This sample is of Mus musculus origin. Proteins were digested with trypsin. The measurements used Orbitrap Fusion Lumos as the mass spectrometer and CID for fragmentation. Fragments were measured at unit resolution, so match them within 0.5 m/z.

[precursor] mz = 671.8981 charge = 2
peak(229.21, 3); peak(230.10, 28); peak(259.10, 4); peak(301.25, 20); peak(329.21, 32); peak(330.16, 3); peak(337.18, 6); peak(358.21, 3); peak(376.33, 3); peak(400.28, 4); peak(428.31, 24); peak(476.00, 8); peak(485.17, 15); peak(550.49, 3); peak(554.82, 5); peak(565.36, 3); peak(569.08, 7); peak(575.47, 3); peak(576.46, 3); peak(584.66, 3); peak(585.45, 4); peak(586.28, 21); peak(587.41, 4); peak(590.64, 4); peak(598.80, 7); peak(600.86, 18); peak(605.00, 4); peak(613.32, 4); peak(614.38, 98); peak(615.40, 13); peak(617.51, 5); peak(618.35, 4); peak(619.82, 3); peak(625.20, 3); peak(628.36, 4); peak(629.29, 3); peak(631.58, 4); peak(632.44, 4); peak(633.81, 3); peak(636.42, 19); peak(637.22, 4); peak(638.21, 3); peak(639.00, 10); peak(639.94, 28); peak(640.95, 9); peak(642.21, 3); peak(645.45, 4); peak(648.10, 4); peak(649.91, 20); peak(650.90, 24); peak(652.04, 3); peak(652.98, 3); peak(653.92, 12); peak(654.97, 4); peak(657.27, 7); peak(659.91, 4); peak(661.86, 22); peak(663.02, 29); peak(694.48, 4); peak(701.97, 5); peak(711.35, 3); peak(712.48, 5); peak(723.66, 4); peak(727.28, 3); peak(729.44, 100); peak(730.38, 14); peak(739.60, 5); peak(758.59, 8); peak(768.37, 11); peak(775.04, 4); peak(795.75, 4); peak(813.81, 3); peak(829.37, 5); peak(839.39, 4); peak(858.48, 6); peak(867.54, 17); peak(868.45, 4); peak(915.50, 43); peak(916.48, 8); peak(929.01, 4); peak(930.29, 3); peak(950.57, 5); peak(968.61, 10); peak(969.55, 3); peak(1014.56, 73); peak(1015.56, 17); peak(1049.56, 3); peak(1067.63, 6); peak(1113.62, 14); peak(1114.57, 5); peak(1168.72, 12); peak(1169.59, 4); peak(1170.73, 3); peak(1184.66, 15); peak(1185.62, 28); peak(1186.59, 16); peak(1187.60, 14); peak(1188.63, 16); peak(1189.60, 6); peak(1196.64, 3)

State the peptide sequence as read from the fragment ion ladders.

In neutral form, the 2+ precursor at m/z 671.8981 has a mass of 1341.782 Da.

For the y series, read from the C-terminus and start from water plus a proton (19.018):
y(n) 729.44: +710.42 = a gap, not read here
y(n) 858.48: +129.04 = E
y(n) 915.50: +57.02 = G
y(n) 1014.56: +99.06 = V
Last y ion to MH+: 328.23 = V with the terminal +229.16

In the b series, reading runs from the N-terminus and begins at a proton (1.007):
b1 329.21: +328.20 = V with the terminal +229.16
b2 428.31: +99.10 = V
b(n) 614.38: +186.07 = a mass that would fit W, or A + D, or E + G, or S + V
b(n) 768.37: +153.99 = a mass that would fit G + P
b(n) 867.54: +99.17 = V
b(n) 968.61: +101.07 = T
b(n) 1067.63: +99.02 = V
b(n) 1168.72: +101.09 = T
Delta mass, final b ion to full peptide (MH+ minus water): 156.06 = R

The steps fix (tmt)-VVGE<gap 153.99>VTVTR, where a mass stands for residues that they leave open.

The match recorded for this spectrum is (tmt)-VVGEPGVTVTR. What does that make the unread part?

153.99: PG, 154.074 by calculation
Peptide mass: 1341.782 Da (calculated).

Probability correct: 99%
Peaks accounted for:
y2-NH3: 259.10
a1: 301.25
b1: 329.21
y3-NH3: 358.21
a2: 400.28
b2: 428.31
a4: 586.28
b4: 614.38
precursor-H2O++: 663.02
y7-NH3: 712.48
y7: 729.44
y7 13C: 730.38
b6: 768.37
y8: 858.48
b7: 867.54
b7 13C: 868.45
y9: 915.50
y9 13C: 916.48
b8-H2O: 950.57
b8: 968.61
b8 13C: 969.55
y10: 1014.56
y10 13C: 1015.56
b9-H2O: 1049.56
b9: 1067.63
b10: 1168.72
b10 13C: 1169.59